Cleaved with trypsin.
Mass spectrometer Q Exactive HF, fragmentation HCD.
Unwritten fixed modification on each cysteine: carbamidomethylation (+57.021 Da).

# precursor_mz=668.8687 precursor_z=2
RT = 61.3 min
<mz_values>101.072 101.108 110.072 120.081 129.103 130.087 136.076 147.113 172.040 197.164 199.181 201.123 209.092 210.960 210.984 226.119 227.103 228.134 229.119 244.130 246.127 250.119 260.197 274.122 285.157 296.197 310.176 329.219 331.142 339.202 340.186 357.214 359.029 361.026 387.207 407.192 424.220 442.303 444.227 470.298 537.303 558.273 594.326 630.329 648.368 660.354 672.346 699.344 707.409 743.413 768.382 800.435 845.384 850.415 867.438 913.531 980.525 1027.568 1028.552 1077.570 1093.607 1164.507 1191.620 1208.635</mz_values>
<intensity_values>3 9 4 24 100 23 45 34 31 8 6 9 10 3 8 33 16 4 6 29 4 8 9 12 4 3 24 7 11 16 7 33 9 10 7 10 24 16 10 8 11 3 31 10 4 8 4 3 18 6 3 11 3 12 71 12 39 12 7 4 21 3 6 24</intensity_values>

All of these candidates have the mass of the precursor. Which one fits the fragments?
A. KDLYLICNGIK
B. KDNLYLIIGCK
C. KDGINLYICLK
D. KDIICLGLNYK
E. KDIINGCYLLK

Candidate D, KDIICLGLNYK.

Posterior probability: 99%
Ion assignments: y1 +K at 147.113 | y2 +Y at 310.176 | y3 +N at 424.220 | y4 +L at 537.303 | y5 +G at 594.326 | y6 +L at 707.409 | y7 +C at 867.438 | y8 +I at 980.525 | y9 +I at 1093.607 | y10 +D at 1208.635 | b2 +KD at 244.130 | b3 +I at 357.214 | b4 +I at 470.298 | b5 +C at 630.329 | b6 +L at 743.413 | b7 +G at 800.435 | b9 +LN at 1027.568 | y1-H2O at 129.103 | y1-NH3 at 130.087 | y3-NH3 at 407.192 | y7-NH3 at 850.415 | y10-NH3 at 1191.620 | b2-H2O at 226.119 | b2-NH3 at 227.103 | b3-H2O at 339.202 | b3-NH3 at 340.186 | a1 at 101.108 | a3 at 329.219 | a4 at 442.303 | prec-NH3++ at 660.354 | internal-DI-CO at 201.123 | internal-LN at 228.134 | internal-DI at 229.119 | internal-IC-CO at 246.127 | internal-IC at 274.122 | internal-GLN at 285.157 | internal-CLG at 331.142 | internal-IIC at 387.207 | internal-ICLG at 444.227 | imm Y at 136.076